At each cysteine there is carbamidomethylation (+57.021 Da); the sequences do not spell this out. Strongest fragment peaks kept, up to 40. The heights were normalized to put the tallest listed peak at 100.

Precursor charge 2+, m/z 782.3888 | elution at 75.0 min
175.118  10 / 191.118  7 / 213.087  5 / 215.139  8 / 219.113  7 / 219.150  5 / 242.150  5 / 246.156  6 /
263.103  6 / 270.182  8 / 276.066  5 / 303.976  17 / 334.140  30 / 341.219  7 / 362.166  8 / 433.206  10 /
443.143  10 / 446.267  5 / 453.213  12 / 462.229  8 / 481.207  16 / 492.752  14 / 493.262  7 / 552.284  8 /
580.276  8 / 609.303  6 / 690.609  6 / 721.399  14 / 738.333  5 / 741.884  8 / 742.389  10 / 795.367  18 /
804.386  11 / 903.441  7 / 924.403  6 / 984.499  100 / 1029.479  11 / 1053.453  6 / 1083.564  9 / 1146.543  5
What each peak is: 984.499: y9; 492.752: y9^2+; 1083.564: y10 +V; 219.113: b2 +AF; 334.140: b3 +D; 481.207: b4 +F; 580.276: b5 +V; 191.118: a2; 453.213: a4; 552.284: a5; 263.103: int(FD)
Likeliest peptide: AFDFVPPEAVSEQK (prob. 0.90)
Modified residues: none
Chemical formula: C72H106N16O23
Share of listed intensity explained: 48%
Backbone bonds with an ion: 4 of 13
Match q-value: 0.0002
Organism: Bos taurus
Measured neutral mass: 1562.763 Da
Residues the ladder does not order: A1-F2, P6-K14
Another precursor seems to contribute: AFVHWYVGEGM[Oxidation]EEGEFSEAR (3+, m/z 782.68): 175.118: y1; 246.156: y2; 462.229: y4; 795.367: y7; 804.386: b6; 924.403: y8; 1053.453: y9; 1146.543: b10

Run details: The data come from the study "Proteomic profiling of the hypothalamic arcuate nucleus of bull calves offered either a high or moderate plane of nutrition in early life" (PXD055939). Organism: Bos taurus. Sample details: material: hypothalamic arcuate nucleus. Cleavage enzyme: trypsin. Setup: Q Exactive HF, HCD.